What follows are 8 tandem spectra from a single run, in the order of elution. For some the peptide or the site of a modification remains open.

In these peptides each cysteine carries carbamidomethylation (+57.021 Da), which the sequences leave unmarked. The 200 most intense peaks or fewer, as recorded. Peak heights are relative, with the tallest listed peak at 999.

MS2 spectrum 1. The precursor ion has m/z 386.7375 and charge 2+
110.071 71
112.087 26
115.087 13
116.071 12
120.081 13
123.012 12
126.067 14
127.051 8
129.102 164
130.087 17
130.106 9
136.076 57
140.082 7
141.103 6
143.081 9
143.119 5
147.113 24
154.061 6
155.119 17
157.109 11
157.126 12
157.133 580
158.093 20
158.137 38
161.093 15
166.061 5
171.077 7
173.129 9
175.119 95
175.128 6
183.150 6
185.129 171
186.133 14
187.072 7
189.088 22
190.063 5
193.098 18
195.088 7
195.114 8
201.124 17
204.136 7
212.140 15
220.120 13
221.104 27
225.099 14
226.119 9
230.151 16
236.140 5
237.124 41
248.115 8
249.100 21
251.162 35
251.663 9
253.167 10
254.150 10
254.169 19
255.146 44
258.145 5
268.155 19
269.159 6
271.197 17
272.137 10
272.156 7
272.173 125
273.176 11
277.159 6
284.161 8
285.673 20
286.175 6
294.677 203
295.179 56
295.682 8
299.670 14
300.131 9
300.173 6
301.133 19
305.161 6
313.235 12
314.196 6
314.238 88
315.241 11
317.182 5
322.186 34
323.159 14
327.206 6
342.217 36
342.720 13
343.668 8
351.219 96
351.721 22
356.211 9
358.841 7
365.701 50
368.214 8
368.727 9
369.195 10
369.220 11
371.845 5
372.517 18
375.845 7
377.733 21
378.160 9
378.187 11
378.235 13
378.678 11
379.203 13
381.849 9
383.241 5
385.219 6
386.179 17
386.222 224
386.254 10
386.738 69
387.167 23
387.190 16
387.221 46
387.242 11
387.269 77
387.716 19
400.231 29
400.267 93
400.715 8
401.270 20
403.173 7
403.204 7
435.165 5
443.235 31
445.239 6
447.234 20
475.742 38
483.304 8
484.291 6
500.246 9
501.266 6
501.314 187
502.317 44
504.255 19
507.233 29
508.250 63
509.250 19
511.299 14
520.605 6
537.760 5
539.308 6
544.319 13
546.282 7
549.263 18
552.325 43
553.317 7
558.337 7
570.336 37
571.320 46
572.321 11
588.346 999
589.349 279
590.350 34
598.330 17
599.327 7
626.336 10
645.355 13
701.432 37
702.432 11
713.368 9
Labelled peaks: 112.087 Imm-R-NH3, 157.109 y1-H2O, 157.133 a2, 158.093 y1-NH3, 158.137 a2 13C, 161.093 internal ST-CO, 171.077 internal ST-H2O, 173.129 internal LS-CO, 175.119 y1, 185.129 b2, 186.133 b2 13C, 189.088 internal ST, 201.124 internal LS, 212.140 internal TK-H2O, 230.151 internal TK, 251.162 y4^2, 251.663 y4^2 13C, 254.150 b3-H2O, 255.146 y2-NH3, 272.173 y2, 273.176 y2 13C, 285.673 y5-H2O^2, 286.175 y5-H2O^2 13C, 294.677 y5^2, 295.179 y5^2 13C, 295.682 y5^2 13C2, 317.182 internal STK, 327.206 internal TKP, 342.217 y6-H2O^2, 342.720 y6-H2O^2 13C, 351.219 y6^2, 351.721 y6^2 13C, 377.733 precursor-H2O^2, 378.235 precursor-H2O^2 13C, 383.241 y3-NH3, 386.738 precursor^2, 400.267 y3, 401.270 y3 13C, 483.304 y4-H2O, 484.291 y4-NH3, 501.314 y4, 502.317 y4 13C, 570.336 y5-H2O, 571.320 y5-NH3, 572.321 y5-NH3 13C, 588.346 y5, 589.349 y5 13C, 590.350 y5 13C2, 701.432 y6, 702.432 y6 13C
Top candidate: ALSTKPR
How sure: 0.95
Molecular formula: C33H61N11O10
Monoisotopic mass: 771.4603 Da
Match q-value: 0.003
Neutral mass: 771.460 Da

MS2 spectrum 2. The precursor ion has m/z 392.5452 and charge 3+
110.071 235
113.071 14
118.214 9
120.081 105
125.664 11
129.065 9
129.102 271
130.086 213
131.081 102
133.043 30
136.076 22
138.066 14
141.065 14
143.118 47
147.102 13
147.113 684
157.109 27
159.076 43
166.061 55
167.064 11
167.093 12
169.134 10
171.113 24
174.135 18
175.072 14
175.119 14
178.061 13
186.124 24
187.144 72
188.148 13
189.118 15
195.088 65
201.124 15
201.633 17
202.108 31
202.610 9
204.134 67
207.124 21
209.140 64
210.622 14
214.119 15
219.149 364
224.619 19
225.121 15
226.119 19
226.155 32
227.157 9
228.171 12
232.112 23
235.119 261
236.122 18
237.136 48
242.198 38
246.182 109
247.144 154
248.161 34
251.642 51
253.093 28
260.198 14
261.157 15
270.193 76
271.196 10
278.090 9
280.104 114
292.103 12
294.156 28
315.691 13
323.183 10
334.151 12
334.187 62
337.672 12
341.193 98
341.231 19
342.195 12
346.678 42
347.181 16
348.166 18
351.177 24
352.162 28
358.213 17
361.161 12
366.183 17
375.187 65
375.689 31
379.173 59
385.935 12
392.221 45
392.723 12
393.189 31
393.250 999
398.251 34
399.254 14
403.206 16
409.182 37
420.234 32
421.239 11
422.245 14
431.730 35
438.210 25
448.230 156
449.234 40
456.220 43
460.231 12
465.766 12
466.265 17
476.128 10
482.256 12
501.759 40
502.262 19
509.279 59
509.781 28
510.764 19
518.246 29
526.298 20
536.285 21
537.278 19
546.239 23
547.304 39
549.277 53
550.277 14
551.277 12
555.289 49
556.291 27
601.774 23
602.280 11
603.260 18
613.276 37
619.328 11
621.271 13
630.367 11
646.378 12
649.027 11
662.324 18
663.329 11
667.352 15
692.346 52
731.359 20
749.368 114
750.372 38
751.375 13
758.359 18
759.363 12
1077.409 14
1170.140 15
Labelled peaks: 129.102 y1-H2O, 130.086 y1-NH3, 131.081 a2, 133.043 Imm-C(cam), 141.065 b2-H2O, 147.113 y1, 159.076 b2, 202.108 y3-NH3^2, 202.610 y3-NH3^2 13C, 260.198 y2, 315.691 y5^2, 403.206 y3-NH3, 420.234 y3, 421.239 y3 13C, 422.245 y7^2, 465.766 y8^2, 509.279 y9^2, 509.781 y9^2 13C, 536.285 y10-NH3^2, 630.367 y5
Top candidate: SASSGRPLCLK
How sure: 0.85
Competing matches: none of these (0.15)
Molecular formula: C48H86N16O16S
Monoisotopic mass: 1174.6128 Da
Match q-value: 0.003
Neutral mass: 1174.614 Da

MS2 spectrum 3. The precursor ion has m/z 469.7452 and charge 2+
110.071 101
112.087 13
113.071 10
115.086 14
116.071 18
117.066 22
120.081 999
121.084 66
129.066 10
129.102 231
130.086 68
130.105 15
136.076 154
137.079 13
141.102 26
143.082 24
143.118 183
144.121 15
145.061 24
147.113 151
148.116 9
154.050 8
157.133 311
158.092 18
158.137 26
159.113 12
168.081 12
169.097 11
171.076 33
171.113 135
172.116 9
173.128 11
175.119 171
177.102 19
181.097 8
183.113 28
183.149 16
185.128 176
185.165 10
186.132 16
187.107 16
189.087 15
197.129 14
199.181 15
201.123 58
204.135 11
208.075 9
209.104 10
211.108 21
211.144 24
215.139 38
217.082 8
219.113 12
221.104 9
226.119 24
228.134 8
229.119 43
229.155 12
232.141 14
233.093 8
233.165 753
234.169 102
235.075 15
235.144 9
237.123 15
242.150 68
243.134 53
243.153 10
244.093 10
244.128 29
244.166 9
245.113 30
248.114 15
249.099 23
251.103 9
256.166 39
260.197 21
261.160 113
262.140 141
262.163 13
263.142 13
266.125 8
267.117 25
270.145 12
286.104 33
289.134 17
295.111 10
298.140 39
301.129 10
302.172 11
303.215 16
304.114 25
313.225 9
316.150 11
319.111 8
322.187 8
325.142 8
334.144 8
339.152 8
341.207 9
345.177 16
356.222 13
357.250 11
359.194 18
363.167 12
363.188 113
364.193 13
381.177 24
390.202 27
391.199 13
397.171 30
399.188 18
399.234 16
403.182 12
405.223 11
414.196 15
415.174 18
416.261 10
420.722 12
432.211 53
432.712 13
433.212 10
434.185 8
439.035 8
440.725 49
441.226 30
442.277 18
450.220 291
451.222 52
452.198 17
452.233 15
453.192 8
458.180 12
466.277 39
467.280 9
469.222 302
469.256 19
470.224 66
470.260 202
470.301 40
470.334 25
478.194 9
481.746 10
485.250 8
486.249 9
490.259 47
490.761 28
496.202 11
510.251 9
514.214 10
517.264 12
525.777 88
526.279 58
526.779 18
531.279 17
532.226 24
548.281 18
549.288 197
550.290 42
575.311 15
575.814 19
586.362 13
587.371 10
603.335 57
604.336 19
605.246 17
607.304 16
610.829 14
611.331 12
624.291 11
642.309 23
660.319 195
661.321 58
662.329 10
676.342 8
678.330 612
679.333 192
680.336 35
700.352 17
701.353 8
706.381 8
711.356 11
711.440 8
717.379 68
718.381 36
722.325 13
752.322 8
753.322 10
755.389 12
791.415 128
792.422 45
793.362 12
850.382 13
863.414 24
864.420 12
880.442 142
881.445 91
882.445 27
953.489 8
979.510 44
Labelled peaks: 120.081 Imm-F, 121.084 Imm-F 13C, 129.102 y1-H2O, 130.086 y1-NH3, 130.105 y1-H2O 13C, 147.113 y1, 148.116 y1 13C, 159.113 internal VS-CO, 169.097 internal VS-H2O, 171.076 internal ST-H2O, 187.107 internal VS, 189.087 internal ST, 201.123 internal EV-CO, 211.108 internal EV-H2O, 215.139 internal IE-CO, 217.082 internal TD, 229.119 internal EV, 233.165 a2, 234.169 a2 13C, 243.134 internal IE, 244.128 y2-H2O, 245.113 y2-NH3, 261.160 b2, 262.140 y2, 262.163 b2 13C, 263.142 y2 13C, 286.104 internal STD-H2O, 298.140 internal EVS-H2O, 304.114 internal STD, 316.150 internal EVS, 345.177 y3-H2O, 363.188 y3, 364.193 y3 13C, 390.202 b3, 403.182 internal VSTD, 432.211 y4-H2O, 433.212 y4-H2O 13C, 450.220 y4, 451.222 y4 13C, 531.279 y5-H2O, 549.288 y5, 550.290 y5 13C, 660.319 y6-H2O, 661.321 y6-H2O 13C, 662.329 y6-H2O 13C2, 678.330 y6, 679.333 y6 13C, 680.336 y6 13C2, 791.415 y7, 792.422 y7 13C
Top candidate: FIEVSTDK
How sure: 0.99
Molecular formula: C42H67N9O15
Monoisotopic mass: 937.4757 Da
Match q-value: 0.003
Neutral mass: 937.476 Da
Another precursor seems to contribute: ALAVAVYNHYKR, 3+, precursor 468.93. Ions: 175.119 y1, 185.128 b2, 256.166 b3, 303.215 y2, 466.277 y3, 603.335 y4, 717.379 y5, 880.442 y6, 979.510 y7

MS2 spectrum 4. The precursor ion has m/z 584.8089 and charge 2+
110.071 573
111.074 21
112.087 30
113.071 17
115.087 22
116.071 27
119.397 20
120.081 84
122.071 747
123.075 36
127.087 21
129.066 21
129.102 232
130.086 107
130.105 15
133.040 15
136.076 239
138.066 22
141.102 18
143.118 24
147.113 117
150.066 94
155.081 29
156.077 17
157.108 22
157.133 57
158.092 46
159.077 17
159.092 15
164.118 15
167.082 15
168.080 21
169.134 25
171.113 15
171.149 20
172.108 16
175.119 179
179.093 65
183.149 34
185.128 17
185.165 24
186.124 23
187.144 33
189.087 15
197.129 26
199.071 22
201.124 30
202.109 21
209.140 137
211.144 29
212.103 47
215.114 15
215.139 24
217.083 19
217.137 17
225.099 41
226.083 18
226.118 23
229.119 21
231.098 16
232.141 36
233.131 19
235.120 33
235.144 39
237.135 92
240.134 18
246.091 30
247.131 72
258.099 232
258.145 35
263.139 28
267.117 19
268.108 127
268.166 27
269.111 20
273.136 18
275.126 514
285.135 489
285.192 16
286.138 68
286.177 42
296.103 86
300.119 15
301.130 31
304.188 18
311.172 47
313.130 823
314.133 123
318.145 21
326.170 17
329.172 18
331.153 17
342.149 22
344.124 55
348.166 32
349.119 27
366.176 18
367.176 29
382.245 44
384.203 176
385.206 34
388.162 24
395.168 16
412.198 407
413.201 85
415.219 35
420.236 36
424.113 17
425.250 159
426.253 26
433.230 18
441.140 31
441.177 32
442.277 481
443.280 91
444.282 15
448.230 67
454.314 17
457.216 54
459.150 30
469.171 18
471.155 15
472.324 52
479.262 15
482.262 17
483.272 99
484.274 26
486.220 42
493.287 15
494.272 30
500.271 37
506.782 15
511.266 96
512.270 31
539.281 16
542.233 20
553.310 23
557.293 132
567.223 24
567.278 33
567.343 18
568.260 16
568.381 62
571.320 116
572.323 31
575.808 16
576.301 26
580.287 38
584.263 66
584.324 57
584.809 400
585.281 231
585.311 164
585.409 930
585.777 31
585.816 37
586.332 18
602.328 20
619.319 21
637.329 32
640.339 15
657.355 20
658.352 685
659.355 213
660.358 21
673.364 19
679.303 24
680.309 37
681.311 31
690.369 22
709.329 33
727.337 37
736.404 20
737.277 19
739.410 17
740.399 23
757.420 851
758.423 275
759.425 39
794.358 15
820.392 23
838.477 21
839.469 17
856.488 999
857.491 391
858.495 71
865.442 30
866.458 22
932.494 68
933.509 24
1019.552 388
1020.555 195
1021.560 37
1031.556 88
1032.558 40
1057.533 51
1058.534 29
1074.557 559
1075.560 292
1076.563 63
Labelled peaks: no ion series assigned
Top candidate: unknown
Neutral mass: 1167.603 Da

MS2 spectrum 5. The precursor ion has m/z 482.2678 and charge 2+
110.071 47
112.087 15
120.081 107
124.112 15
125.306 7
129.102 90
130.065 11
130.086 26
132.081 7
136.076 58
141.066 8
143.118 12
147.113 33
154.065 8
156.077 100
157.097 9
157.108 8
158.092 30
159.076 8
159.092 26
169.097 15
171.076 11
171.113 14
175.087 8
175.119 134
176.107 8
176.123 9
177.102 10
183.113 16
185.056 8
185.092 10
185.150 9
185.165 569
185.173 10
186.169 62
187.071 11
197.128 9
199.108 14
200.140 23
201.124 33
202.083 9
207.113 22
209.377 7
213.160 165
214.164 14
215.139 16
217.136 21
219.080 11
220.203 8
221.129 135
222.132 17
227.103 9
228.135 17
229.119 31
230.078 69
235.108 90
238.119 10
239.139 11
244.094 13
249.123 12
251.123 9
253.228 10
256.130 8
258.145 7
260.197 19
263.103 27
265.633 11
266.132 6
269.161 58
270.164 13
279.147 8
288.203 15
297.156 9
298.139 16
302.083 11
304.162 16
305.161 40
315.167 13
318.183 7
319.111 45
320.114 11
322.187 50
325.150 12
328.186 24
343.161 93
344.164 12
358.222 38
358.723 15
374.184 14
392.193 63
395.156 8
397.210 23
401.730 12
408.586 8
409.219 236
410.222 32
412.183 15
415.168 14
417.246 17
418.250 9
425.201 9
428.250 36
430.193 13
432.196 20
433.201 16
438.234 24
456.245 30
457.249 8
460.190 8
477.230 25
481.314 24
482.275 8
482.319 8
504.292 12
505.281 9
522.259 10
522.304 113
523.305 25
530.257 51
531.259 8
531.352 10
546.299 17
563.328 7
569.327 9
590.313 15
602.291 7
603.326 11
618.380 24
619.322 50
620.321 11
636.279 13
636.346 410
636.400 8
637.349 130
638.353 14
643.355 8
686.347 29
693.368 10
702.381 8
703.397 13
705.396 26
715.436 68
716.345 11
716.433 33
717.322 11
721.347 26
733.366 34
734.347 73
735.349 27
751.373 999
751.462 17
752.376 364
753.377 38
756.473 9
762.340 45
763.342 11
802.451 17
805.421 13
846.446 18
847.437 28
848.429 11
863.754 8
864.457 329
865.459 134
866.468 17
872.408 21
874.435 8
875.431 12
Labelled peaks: 112.087 Imm-R-NH3, 120.081 Imm-F, 157.108 y1-H2O, 158.092 y1-NH3, 175.119 y1, 176.123 y1 13C, 183.113 internal IS-H2O, 185.165 a2, 186.169 a2 13C, 200.140 internal NI-CO, 201.124 internal IS, 202.083 internal DN-CO, 207.113 internal SF-CO, 213.160 b2, 214.164 b2 13C, 228.135 internal NI, 229.119 internal LD, 230.078 internal DN, 235.108 internal SF, 297.156 internal NIS-H2O, 305.161 y2-NH3, 315.167 internal NIS, 322.187 y2, 328.186 b3, 343.161 internal LDN, 344.164 internal LDN 13C, 392.193 y3-NH3, 409.219 y3, 410.222 y3 13C, 425.201 b4-NH3, 430.193 internal DNIS, 456.245 internal LDNI, 457.249 internal LDNI 13C, 504.292 y4-H2O, 505.281 y4-NH3, 522.304 y4, 523.305 y4 13C, 619.322 y5-NH3, 620.321 y5-NH3 13C, 636.346 y5, 637.349 y5 13C, 638.353 y5 13C2, 733.366 y6-H2O, 734.347 y6-NH3, 735.349 y6-NH3 13C, 751.373 y6, 752.376 y6 13C, 753.377 y6 13C2, 846.446 y7-H2O, 847.437 y7-NH3, 864.457 y7, 865.459 y7 13C, 866.468 y7 13C2
Top candidate: VLDNISFR
How sure: 0.99
Molecular formula: C43H70N12O13
Monoisotopic mass: 962.5185 Da
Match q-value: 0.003
Neutral mass: 962.521 Da

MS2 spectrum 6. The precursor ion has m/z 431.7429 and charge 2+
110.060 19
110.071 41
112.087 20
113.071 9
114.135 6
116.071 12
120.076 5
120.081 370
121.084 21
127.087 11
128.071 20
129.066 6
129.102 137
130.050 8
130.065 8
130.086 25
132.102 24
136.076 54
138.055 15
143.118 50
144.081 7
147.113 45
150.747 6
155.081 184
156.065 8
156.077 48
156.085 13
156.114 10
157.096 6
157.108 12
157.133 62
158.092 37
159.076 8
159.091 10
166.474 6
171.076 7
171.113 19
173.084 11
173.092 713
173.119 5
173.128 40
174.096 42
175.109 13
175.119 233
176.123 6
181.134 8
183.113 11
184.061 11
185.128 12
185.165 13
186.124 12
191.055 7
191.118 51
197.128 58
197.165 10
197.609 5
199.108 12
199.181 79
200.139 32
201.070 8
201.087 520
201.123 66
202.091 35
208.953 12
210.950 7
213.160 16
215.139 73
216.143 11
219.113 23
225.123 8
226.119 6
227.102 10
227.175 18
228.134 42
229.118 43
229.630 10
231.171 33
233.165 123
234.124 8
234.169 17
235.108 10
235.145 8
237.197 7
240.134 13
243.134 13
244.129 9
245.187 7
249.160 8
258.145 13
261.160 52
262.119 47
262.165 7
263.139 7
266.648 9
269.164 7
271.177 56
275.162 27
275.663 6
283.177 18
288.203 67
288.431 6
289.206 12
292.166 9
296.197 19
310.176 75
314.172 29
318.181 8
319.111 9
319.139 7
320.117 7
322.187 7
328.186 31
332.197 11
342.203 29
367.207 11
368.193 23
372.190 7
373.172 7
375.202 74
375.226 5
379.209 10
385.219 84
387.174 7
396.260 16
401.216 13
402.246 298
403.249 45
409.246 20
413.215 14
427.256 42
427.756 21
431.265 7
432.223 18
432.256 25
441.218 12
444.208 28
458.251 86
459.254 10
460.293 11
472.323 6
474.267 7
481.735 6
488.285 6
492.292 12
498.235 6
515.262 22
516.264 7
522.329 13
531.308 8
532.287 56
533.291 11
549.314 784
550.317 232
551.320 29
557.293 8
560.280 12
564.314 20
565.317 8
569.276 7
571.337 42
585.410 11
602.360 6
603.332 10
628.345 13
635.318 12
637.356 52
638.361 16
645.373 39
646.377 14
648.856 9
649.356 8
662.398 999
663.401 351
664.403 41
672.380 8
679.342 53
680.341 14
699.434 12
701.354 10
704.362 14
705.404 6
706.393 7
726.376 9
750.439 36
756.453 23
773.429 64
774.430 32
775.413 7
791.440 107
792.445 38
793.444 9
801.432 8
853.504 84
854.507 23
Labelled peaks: 112.087 Imm-R-NH3, 120.081 Imm-F, 121.084 Imm-F 13C, 157.108 y1-H2O, 158.092 y1-NH3, 173.092 a2, 174.096 a2 13C, 175.119 y1, 176.123 y1 13C, 200.139 internal NL-CO, 201.087 b2, 202.091 b2 13C, 215.139 internal EL-CO, 216.143 internal EL-CO 13C, 225.123 internal EL-H2O, 228.134 internal NL, 233.165 internal LF-CO, 234.124 internal FN-CO, 234.169 internal LF-CO 13C, 243.134 internal EL, 261.160 internal LF, 262.119 internal FN, 262.165 internal LF 13C, 266.648 y4-NH3^2, 271.177 y2-NH3, 275.162 y4^2, 275.663 y4^2 13C, 288.203 y2, 289.206 y2 13C, 314.172 b3, 375.202 internal LFN, 385.219 y3-NH3, 402.246 y3, 403.249 y3 13C, 488.285 internal LFNL, 532.287 y4-NH3, 533.291 y4-NH3 13C, 549.314 y4, 550.317 y4 13C, 551.320 y4 13C2, 645.373 y5-NH3, 646.377 y5-NH3 13C, 662.398 y5, 663.401 y5 13C, 664.403 y5 13C2, 773.429 y6-H2O, 774.430 y6-H2O 13C, 791.440 y6, 792.445 y6 13C, 793.444 y6 13C2
Top candidate: AELFNLR
How sure: 0.95
Molecular formula: C39H63N11O11
Monoisotopic mass: 861.4709 Da
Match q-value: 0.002
Neutral mass: 861.471 Da

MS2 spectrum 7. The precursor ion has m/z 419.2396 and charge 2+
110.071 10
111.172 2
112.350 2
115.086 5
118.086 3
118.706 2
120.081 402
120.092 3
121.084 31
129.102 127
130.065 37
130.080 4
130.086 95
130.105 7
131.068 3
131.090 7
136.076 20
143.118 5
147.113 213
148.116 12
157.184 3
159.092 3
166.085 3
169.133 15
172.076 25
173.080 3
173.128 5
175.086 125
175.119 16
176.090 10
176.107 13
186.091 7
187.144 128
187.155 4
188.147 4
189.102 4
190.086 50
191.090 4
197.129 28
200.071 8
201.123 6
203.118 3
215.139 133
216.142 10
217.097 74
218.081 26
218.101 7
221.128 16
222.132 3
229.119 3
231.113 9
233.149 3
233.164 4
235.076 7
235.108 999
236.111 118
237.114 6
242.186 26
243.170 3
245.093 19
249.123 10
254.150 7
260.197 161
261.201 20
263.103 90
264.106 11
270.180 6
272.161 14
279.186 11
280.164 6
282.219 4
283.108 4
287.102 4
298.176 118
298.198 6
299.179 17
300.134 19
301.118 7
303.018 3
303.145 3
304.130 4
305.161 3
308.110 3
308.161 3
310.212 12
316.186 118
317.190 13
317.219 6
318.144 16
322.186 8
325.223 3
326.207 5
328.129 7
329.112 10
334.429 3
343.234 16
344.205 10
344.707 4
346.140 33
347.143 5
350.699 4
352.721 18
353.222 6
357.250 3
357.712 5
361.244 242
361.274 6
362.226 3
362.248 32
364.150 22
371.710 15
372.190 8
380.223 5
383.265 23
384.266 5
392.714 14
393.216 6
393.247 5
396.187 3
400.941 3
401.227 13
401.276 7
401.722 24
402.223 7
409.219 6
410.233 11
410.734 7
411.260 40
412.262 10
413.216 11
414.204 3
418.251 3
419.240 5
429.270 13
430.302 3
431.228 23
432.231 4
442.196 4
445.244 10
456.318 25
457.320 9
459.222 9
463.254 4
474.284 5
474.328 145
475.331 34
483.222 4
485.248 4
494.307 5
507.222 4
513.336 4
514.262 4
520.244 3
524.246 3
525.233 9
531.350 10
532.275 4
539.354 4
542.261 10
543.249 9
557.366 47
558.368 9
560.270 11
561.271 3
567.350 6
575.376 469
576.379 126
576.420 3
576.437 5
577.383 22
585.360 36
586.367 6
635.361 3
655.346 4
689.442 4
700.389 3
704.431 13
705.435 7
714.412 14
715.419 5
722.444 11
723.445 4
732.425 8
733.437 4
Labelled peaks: 120.081 Imm-F, 121.084 Imm-F 13C, 129.102 y1-H2O, 130.086 y1-NH3, 131.090 y1-NH3 13C, 147.113 y1, 148.116 y1 13C, 187.144 internal TL-CO, 188.147 internal TL-CO 13C, 197.129 internal TL-H2O, 215.139 internal TL, 216.142 internal TL 13C, 221.128 internal FT-CO, 222.132 internal FT-CO 13C, 231.113 internal FT-H2O, 235.108 a2, 236.111 a2 13C, 237.114 a2 13C2, 242.186 y2-H2O, 243.170 y2-NH3, 245.093 b2-H2O, 249.123 internal FT, 260.197 y2, 261.201 y2 13C, 263.103 b2, 264.106 b2 13C, 279.186 y5-H2O^2, 298.176 internal TLT-H2O, 299.179 internal TLT-H2O 13C, 316.186 internal TLT, 317.190 internal TLT 13C, 343.234 y3-H2O, 346.140 b3-H2O, 347.143 b3-H2O 13C, 352.721 y6-H2O^2, 353.222 y6-H2O^2 13C, 361.244 y3, 362.248 y3 13C, 364.150 b3, 410.233 precursor-H2O^2, 410.734 precursor-H2O^2 13C, 419.240 precursor^2, 429.270 internal TLTL, 456.318 y4-H2O, 457.320 y4-H2O 13C, 459.222 b4-H2O, 463.254 internal FTLT, 474.328 y4, 475.331 y4 13C, 557.366 y5-H2O, 558.368 y5-H2O 13C, 560.270 b5-H2O, 561.271 b5-H2O 13C, 575.376 y5, 576.379 y5 13C, 577.383 y5 13C2, 704.431 y6-H2O, 705.435 y6-H2O 13C, 722.444 y6, 723.445 y6 13C
Top candidate: DFTLTLK
How sure: 0.98
Molecular formula: C39H64N8O12
Monoisotopic mass: 836.4644 Da
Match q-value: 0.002
Neutral mass: 836.465 Da

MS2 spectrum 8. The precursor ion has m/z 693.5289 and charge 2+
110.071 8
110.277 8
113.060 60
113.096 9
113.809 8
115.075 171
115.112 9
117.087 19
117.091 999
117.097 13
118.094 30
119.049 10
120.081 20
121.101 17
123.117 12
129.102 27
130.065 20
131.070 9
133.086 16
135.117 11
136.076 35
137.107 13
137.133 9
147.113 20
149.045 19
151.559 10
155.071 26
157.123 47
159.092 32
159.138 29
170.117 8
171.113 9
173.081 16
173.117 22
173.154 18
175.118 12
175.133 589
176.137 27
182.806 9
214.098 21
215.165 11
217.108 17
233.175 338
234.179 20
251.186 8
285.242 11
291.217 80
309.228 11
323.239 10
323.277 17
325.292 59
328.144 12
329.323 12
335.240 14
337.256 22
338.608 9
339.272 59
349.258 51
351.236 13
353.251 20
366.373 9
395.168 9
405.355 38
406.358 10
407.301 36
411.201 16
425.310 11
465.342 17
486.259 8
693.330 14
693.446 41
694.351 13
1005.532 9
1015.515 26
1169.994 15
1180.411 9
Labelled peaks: no ion series assigned
Top candidate: none found
Neutral mass: 1385.043 Da

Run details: Protease for the digest: trypsin. How were the spectra acquired? On Orbitrap Exploris 480, using HCD.